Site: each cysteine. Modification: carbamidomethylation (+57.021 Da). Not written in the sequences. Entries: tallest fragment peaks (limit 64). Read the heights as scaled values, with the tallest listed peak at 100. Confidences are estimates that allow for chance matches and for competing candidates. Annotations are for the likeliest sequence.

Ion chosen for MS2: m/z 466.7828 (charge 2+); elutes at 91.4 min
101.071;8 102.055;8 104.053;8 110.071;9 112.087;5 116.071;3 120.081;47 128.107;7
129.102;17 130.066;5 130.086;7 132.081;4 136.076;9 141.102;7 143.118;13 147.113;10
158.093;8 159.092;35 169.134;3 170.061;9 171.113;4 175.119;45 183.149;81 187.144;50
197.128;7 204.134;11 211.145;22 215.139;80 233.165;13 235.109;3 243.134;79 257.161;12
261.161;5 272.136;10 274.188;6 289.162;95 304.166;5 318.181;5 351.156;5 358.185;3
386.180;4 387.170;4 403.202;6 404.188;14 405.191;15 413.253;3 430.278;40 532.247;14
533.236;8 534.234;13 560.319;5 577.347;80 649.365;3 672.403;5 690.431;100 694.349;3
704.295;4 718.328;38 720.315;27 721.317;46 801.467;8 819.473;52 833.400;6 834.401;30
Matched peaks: y1 (175.119) | y2 (274.188) | y4 (430.278) | y5 (577.347) | y6 (690.431) | y7 (819.473) | b2 (243.134) | y1-NH3 (158.093) | y2-NH3 (257.161) | y4-NH3 (413.253) | y5-NH3 (560.319) | y7-H2O (801.467) | a2 (215.139) | internal-IF-CO (233.165) | internal-IF (261.161) | internal-FGV (304.166) | internal-IFG (318.181) | imm(E) (102.055) | imm(R-NH3) (112.087) | imm(F) (120.081)
Leading candidate: IEIFGVVR - 99%
Mods: none | Precursor mass error: +2.1 ppm | Intensity explained: 47% | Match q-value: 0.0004

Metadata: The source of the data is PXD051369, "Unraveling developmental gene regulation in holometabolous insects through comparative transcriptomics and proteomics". Sample origin: Bombyx mori. Recorded for this sample: material: whole animal; time: egg, freshly laid (white); stage: egg. Proteins were proteolysed with trypsin. Spectra were recorded on Orbitrap Exploris 480 using HCD fragmentation.